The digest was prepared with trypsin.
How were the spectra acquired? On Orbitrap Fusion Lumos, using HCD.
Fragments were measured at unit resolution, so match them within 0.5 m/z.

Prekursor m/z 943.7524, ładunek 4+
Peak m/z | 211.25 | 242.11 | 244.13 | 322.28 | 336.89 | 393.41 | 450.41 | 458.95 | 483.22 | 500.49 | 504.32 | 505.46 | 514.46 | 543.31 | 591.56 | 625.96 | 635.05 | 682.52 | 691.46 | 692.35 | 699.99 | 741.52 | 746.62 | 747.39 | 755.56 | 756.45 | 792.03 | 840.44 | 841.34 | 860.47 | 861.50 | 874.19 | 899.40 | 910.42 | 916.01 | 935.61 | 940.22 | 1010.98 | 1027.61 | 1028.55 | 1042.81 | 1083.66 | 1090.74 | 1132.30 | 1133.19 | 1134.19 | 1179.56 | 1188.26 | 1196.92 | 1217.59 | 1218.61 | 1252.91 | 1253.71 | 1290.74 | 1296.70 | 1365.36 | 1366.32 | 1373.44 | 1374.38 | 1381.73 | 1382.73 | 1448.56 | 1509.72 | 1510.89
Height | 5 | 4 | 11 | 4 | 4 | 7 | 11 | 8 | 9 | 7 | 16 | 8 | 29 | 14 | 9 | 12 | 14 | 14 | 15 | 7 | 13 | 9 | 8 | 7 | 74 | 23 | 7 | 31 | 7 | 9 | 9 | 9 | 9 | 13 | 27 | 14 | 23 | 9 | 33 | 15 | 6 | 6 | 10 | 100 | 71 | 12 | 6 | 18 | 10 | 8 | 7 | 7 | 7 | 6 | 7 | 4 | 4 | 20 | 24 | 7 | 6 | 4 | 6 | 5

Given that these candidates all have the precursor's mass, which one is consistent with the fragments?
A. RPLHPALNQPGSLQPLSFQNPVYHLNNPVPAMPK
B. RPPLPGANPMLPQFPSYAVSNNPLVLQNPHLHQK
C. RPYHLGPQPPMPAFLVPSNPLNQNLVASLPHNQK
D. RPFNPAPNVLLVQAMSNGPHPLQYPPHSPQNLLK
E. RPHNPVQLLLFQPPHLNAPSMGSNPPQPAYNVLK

The answer is A, RPLHPALNQPGSLQPLSFQNPVYHLNNPVPAMPK.

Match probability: 0.99
Fragment matches: 244.13 is y2, 336.89 is b6²⁺, 393.41 is b7²⁺, 450.41 is b8²⁺, 504.32 is b4, 514.46 is b9²⁺, 543.31 is y5, 591.56 is b11²⁺, 635.05 is b12²⁺, 691.46 is b13²⁺, 755.56 is b14²⁺, 860.47 is b16²⁺, 899.40 is b8, 916.01 is y25³⁺, 1027.61 is b9, 1028.55 is b9+i, 1083.66 is y19²⁺, 1132.30 is y20²⁺, 1196.92 is b22²⁺, 1217.59 is y11, 1218.61 is y11+i, 1252.91 is y22²⁺, 1373.44 is y25²⁺, 1381.73 is b13, 1382.73 is b13+i, 1509.72 is b14, 1510.89 is b14+i